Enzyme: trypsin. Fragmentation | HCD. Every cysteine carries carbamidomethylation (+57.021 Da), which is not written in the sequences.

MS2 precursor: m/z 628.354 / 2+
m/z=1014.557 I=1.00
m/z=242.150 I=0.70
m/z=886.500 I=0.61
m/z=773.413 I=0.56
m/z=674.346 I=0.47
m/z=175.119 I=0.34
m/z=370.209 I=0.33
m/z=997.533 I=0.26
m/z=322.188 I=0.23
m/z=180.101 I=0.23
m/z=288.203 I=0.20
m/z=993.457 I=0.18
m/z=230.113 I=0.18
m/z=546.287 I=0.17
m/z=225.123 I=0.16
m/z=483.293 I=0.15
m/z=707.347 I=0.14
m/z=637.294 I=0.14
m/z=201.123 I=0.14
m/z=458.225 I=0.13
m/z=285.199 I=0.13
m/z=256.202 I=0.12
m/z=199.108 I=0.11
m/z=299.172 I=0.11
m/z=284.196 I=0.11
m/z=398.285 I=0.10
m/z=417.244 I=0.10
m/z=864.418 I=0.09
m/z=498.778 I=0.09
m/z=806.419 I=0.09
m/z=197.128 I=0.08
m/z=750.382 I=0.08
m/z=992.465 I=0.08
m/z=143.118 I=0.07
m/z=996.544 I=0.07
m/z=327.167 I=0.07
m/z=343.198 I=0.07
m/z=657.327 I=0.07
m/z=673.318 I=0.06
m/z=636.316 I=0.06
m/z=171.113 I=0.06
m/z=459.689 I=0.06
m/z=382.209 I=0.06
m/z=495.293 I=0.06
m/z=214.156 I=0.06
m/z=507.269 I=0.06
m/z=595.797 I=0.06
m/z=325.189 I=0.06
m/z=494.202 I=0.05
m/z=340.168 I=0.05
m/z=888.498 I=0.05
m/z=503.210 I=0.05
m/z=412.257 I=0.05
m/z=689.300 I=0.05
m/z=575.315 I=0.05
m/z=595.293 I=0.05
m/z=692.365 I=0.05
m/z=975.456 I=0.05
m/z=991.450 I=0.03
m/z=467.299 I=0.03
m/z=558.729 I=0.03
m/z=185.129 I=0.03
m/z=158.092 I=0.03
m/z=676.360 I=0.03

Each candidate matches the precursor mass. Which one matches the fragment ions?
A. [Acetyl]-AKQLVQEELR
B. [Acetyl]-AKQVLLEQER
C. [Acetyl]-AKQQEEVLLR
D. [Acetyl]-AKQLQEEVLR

Option A.

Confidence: 0.98
Peak identities: 158.092 y1-NH3, 175.119 y1, 214.156 a2, 225.123 b2-NH3, 242.150 b2, 288.203 y2, 370.209 b3, 417.244 y3, 483.293 b4, 498.778 y8-H2O(2+), 546.287 y4, 674.346 y5, 773.413 y6, 886.500 y7, 996.544 y8-H2O, 997.533 y8-NH3, 1014.557 y8